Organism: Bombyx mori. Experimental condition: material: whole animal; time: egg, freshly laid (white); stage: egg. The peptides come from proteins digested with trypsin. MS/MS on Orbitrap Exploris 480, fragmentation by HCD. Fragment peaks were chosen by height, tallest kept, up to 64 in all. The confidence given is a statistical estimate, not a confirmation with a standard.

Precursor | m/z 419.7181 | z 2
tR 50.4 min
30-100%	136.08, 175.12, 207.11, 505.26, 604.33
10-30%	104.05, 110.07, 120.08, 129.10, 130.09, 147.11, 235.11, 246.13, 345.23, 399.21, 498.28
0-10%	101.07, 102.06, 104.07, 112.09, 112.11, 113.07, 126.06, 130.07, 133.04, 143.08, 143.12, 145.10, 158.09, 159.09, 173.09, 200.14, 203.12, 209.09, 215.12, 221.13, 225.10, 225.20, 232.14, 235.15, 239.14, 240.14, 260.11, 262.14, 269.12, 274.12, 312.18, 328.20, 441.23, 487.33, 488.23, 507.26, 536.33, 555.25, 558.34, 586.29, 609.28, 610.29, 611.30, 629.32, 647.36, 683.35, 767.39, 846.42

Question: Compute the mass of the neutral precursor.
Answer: 837.422 Da = 2 × (m/z − 1.00728).

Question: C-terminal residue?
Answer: It is arginine (R).

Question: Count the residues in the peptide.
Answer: Its length is 7 residues.

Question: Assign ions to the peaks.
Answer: 175.12 y1 | 232.14 y2 | 345.23 y3 | 505.26 y4 | 604.33 y5 | 767.39 y6 | 235.11 b2 | 158.09 y1-NH3 | 215.12 y2-NH3 | 328.20 y3-NH3 | 488.23 y4-NH3 | 207.11 a2 | 246.13 int(C(cam)L-CO) | 260.11 int(VC(cam)) | 274.12 int(C(cam)L) | 112.09 immonium R-NH3 | 133.04 immonium C(cam) | 136.08 immonium Y

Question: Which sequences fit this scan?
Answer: AYVC(cam)LGR, confident